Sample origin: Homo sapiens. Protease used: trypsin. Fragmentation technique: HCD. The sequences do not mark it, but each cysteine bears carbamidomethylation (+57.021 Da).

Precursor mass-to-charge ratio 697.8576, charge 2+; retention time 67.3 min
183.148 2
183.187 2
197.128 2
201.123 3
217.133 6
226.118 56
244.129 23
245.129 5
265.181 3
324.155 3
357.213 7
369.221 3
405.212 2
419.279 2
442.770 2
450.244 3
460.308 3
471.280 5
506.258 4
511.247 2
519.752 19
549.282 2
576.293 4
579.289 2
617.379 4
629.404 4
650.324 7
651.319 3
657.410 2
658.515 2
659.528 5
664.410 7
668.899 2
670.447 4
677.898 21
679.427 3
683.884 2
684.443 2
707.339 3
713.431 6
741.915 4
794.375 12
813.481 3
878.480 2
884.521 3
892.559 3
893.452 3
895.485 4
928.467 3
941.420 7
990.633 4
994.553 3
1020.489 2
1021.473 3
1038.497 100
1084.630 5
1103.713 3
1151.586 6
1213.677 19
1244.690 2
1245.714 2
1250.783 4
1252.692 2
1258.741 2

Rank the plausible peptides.
* [Carbamyl]-TVLPFSQEFQR (confidence 0.99)

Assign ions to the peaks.
* 217.13 = int(PF-CO)
* 226.12 = b2-H2O+
* 244.13 = b2+
* 245.13 = int(PF)
* 357.21 = b3+
* 450.24 = y3+
* 511.25 = y8-NH3++
* 519.75 = y8++
* 576.29 = y9++
* 579.29 = y4+
* 707.34 = y5+
* 794.38 = y6+
* 1020.49 = y8-H2O+
* 1021.47 = y8-NH3+
* 1038.50 = y8+
* 1151.59 = y9+

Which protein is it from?
Cytoplasmic FMR1-interacting protein 1 (CYFIP1, Q7L576), residues 867 to 877.